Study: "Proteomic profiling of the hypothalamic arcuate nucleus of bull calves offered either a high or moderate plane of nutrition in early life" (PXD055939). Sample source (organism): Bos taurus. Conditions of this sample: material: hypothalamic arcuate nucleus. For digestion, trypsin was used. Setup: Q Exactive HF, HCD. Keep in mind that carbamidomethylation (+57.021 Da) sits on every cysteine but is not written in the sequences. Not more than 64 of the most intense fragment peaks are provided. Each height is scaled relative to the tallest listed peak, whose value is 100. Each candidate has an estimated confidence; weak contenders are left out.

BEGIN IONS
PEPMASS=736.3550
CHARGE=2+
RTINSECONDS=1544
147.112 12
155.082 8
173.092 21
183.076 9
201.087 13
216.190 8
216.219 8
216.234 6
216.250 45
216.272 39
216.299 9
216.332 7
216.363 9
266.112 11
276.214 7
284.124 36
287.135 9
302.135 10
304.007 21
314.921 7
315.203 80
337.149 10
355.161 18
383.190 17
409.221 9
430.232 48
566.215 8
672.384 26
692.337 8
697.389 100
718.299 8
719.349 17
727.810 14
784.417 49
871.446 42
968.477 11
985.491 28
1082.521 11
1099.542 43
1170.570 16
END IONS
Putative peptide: EATANNSSPGIDPAK
Confidence in the match: 0.99
Chemical formula: C60H98N18O25 | Calculated monoisotopic mass: 1470.6951 Da | Mass error: +0.3 ppm | Share of listed intensity explained: 67% | Bond coverage: 10 of 14 | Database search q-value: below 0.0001 | From protein: MAP7 domain containing 1 (MAP7D1, A0A3Q1LNR7) | Taxon: Bos taurus
Marked peaks:
ion	m/z
y1	147.112
PG internal	155.082
a2	173.092
b2-H2O	183.076
b2	201.087
b3-H2O	284.124
TAN internal	287.135
b3	302.135
y3	315.203
b4-H2O	355.161
PGID internal	383.190
y4	430.232
y7	697.389
y8	784.417
y9	871.446
y10-NH3	968.477
y10	985.491
y11-NH3	1082.521
y11	1099.542
y12	1170.570